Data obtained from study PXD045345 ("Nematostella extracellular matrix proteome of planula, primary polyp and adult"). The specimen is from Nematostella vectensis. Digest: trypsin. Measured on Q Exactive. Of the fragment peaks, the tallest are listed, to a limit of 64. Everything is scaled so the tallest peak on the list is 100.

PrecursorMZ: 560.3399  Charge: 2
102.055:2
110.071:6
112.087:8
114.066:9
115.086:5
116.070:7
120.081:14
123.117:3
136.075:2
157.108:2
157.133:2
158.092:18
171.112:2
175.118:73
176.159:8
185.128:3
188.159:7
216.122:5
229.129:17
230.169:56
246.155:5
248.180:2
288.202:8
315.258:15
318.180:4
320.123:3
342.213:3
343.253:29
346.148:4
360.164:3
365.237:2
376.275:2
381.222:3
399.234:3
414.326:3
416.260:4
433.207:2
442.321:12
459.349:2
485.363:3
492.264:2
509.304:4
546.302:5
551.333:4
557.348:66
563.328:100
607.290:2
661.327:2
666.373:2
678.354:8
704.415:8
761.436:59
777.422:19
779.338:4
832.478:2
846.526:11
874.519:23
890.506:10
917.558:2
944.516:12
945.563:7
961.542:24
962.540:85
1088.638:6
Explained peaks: {"175.118": "y1 +R", "246.155": "y2 +A", "416.260": "y4 +GL", "563.328": "y5 +F", "678.354": "y6 +D", "777.422": "y7 +V", "343.253": "b1 +(+229.16)-L", "442.321": "b2 +V", "557.348": "b3 +D", "704.415": "b4 +F", "761.436": "b5 +G", "874.519": "b6 +L", "945.563": "b7 +A", "157.108": "y1-18", "158.092": "y1-17", "229.129": "y2-17", "342.213": "y3-17", "399.234": "y4-17", "546.302": "y5-17", "661.327": "y6-17", "315.258": "a1", "414.326": "a2", "846.526": "a6", "917.558": "a7", "551.333": "p-18^2+", "157.133": "LA-28 internal", "171.112": "GL internal", "185.128": "LA internal", "318.180": "FGL internal", "320.123": "DFG internal", "433.207": "DFGL internal", "112.087": "Imm-R-17", "120.081": "Imm-F", "230.169": "cleaved tag"}
Shortlist:
  (+229.16)-LVDFGLAR - almost certain
Modifications: a TMT 6/10/11-plex tag on the N-terminus
Share of listed intensity explained: 71%
Bond coverage: 7 of 7
Stretches of unproven order: none